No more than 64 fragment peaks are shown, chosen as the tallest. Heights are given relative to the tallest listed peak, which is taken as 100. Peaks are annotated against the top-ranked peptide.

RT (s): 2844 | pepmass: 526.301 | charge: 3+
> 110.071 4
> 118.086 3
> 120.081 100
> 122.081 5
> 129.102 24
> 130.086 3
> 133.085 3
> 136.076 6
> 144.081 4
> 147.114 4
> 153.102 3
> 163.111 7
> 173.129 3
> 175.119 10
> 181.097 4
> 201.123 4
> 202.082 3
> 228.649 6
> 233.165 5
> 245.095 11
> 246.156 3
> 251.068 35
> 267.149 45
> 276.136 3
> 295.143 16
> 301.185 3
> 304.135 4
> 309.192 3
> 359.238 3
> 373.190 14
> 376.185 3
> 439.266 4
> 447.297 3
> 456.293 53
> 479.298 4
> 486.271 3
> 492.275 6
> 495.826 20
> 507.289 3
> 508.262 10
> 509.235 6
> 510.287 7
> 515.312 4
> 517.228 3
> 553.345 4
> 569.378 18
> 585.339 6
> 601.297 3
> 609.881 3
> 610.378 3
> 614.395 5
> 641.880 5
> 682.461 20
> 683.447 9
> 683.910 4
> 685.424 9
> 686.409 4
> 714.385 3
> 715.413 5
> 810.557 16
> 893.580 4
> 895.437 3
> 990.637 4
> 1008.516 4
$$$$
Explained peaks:
* 120.08 = immonium F
* 175.12 = y1
* 228.65 = y4 2+
* 245.10 = int. PM(+15.99)
* 246.16 = y2
* 267.15 = a2
* 276.14 = int. M(+15.99)K
* 295.14 = b2
* 359.24 = y3
* 373.19 = int. PM(+15.99)K
* 376.19 = int. FID
* 439.27 = y4-NH3
* 447.30 = y8-CH4SO 2+
* 456.29 = y4
* 479.30 = y8 2+
* 486.27 = int. PM(+15.99)KL
* 569.38 = y5
* 585.34 = y10 2+
* 609.88 = y11-CH4SO 2+
* 610.38 = y11-CH4SO 2+ isotope
* 641.88 = y11 2+
* 682.46 = y6
* 715.41 = y12 2+
* 810.56 = y7
* 895.44 = b7
* 1008.52 = b8
Rank 1: FFIDPM(+15.99)KLLPLAR
Estimated confidence: very high
Calculated monoisotopic mass: 1575.8847 Da | Bonds covered: 11 of 12 | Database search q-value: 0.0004 | Source protein: H/ACA ribonucleoprotein complex subunit (PMEA_00005974, A0AAU9WID2)

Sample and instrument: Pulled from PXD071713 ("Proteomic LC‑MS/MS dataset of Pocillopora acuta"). This one is from Pocillopora acuta. Sample conditions: material: whole larvae (pool of 10); time: planula larva. The protease used was trypsin. Instrument: Q Exactive HF (fragmentation by HCD).